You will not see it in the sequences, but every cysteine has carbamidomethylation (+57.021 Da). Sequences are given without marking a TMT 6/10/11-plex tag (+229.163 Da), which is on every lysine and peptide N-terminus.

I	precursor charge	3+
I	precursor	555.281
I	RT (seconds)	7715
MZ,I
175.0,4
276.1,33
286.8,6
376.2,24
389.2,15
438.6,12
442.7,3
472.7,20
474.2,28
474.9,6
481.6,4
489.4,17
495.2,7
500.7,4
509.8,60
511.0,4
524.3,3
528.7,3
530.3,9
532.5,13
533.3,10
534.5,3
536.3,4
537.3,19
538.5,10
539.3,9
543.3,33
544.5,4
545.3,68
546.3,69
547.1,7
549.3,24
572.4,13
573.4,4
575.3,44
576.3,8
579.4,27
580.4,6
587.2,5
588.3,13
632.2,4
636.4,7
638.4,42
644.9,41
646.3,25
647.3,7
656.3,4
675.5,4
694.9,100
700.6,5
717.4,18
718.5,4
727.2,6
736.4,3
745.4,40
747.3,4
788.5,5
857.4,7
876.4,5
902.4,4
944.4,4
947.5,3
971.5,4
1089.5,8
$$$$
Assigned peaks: y1 = 175.0, y2 = 276.1, y3 = 389.2, y4 = 575.3, y5 = 646.3, y6 = 717.4, y7 = 788.5, b4 = 632.2, b5 = 747.3, b6 = 876.4, b6^2 = 438.6, b7 = 947.5, b7^2 = 474.2, b8^2 = 509.8, b9 = 1089.5, b9^2 = 545.3, b10^2 = 638.4, b11^2 = 694.9, b12^2 = 745.4, b8-18^2 = 500.7, b9-18^2 = 536.3, b12-18^2 = 736.4, y10-18^2 or b3-18 = 543.3, prec-18^3 = 549.3, y4 isotope = 576.3, y5 isotope = 647.3, y6 isotope = 718.5
Sequence: AEMADQ[Deamidated]AAAWLTR
Probability: 0.98
Intensity explained: 60%
Protein match: Complement C4-B (C4B, P0C0L5)
Residues the ladder does not order: A1-A4

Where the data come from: The sample under study is from Homo sapiens. The digestion used trypsin. Instrument: Orbitrap Fusion (fragmentation by CID). Fragment tolerance: 0.5 m/z.